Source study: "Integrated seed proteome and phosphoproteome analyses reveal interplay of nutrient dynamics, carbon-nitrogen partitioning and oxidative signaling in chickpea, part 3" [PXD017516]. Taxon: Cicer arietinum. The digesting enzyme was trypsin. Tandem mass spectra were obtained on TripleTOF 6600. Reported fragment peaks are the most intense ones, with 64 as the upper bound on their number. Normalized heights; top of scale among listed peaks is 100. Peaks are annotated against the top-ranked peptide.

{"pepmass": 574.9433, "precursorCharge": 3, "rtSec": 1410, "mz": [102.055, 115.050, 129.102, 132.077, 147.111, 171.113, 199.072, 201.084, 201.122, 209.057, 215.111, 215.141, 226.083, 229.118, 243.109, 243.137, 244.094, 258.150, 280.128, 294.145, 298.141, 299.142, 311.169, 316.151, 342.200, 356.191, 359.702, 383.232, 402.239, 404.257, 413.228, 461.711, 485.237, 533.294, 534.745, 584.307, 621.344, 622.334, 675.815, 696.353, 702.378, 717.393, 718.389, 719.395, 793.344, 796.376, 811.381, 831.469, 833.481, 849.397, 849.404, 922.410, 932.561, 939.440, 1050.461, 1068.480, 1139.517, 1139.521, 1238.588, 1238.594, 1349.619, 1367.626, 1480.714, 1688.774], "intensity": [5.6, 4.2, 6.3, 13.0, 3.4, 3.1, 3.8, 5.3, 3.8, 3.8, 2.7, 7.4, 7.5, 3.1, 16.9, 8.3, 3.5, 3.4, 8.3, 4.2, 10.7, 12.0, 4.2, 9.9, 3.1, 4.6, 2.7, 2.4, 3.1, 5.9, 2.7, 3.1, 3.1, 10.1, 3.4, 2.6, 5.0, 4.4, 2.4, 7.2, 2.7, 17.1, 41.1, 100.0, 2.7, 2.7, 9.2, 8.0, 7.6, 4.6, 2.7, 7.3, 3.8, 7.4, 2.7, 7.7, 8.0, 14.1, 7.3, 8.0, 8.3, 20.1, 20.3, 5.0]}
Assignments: 147.111 [y1 +K], 404.257 [y3 +KE], 533.294 [y4 +E], 696.353 [y5 +Y], 811.381 [y6 +D], 939.440 [y7 +Q], 1068.480 [y8 +E], 534.745 [y8^2], 1139.521 [y9 +A], 1238.588 [y10 +V], 1367.626 [y11 +E], 1480.714 [y12 +I], 243.109 [b2 +NQ], 356.191 [b3 +I], 485.237 [b4 +E], 584.307 [b5 +V], 129.102 [y1-H2O], 922.410 [y7-NH3], 461.711 [y7-NH3^2], 1050.461 [y8-H2O], 1349.619 [y11-H2O], 675.815 [y11-NH3^2], 796.376 [y13-NH3^2], 226.083 [b2-NH3], 215.111 [a2], 342.200 [internal IEV], 102.055 [E immonium]
Putative peptide: NQIEVAEQDYEKEK (very strong, 99%)
Calculated mass: 1721.8108 Da; Precursor mass error: -1.6 ppm; Share of listed intensity explained: 36%; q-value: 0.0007; Organism: Cicer arietinum; Measured neutral mass: 1721.808 Da